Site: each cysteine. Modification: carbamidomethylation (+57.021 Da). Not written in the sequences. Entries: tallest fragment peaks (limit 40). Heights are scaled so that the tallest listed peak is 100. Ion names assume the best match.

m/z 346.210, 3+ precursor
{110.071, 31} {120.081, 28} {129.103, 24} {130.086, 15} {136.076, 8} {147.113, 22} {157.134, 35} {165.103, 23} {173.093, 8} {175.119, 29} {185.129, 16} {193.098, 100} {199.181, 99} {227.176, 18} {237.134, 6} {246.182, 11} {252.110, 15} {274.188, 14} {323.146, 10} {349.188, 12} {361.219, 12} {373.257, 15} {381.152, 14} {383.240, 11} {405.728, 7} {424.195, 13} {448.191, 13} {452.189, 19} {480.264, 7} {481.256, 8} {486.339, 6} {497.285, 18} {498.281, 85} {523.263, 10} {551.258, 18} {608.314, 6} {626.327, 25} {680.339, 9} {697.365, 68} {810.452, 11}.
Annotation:
- 110.071: imm H
- 129.103: y1-H2O
- 130.086: y1-NH3
- 147.113: y1
- 157.134: internal LA-CO
- 185.129: internal LA
- 199.181: a2
- 227.176: b2
- 237.134: internal HV
- 246.182: y2
- 349.188: y6++
- 381.152: internal ENH
- 383.240: y3
- 405.728: y7++
- 452.189: internal AENH
- 497.285: y4
- 608.314: y5-H2O
- 626.327: y5
- 680.339: y6-NH3
- 697.365: y6
- 810.452: y7
Ranking:
#1 LILAENHVK | confident, 99%
Molecular formula: C47H81N13O13 | Monoisotopic mass: 1035.6077 Da | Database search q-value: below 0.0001 | From protein: Microvitellogenin-like (A0A8R2R0U4) | Taxon: Bombyx mori | Order not fixed by the main ion series: none
Apparently also in the isolation window: GHGAPELVVR, charge 3, m/z 345.53; its peaks: y1 175.119, b3 252.110, y2 274.188, b4 323.146, y3 373.257, y4 486.339

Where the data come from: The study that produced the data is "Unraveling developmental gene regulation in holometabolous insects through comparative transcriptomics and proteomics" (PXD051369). The sample derives from Bombyx mori. Experimental condition: material: whole animal; time: pupa, day 3 post-pupation; stage: pupa. The proteins were cleaved with trypsin. Which instrument and fragmentation? Orbitrap Exploris 480 and HCD.